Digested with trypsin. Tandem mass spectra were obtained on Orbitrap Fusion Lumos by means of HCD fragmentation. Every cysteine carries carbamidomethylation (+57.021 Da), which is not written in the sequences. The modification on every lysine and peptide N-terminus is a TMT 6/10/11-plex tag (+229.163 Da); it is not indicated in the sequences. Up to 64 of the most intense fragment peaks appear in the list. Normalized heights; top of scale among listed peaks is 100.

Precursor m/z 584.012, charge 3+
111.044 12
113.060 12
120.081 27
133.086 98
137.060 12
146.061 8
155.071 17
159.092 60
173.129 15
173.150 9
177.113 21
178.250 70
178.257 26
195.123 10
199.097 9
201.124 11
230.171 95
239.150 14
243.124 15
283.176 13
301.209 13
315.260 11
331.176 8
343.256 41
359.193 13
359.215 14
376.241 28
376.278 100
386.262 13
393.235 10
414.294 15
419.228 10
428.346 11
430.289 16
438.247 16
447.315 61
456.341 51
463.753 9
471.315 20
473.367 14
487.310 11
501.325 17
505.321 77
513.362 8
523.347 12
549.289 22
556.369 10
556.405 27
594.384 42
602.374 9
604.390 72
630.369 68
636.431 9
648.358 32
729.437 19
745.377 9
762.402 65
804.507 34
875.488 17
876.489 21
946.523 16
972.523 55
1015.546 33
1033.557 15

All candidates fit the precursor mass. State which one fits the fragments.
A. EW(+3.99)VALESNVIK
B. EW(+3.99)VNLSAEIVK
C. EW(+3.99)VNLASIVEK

Option C, EW(+3.99)VNLASIVEK. Matching b and y ions: 4 for A, 7 for B and 11 for C.

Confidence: 0.90
Fragment matches:
159.09	imm. W
230.17	intact tag
359.22	b1
376.28	y1
487.31	y2-H2O
505.32	y2
549.29	b2
604.39	y3
648.36	b3
745.38	b4-NH3
762.40	b4
804.51	y5
875.49	b5
946.52	b6
1015.55	b7-H2O
1033.56	b7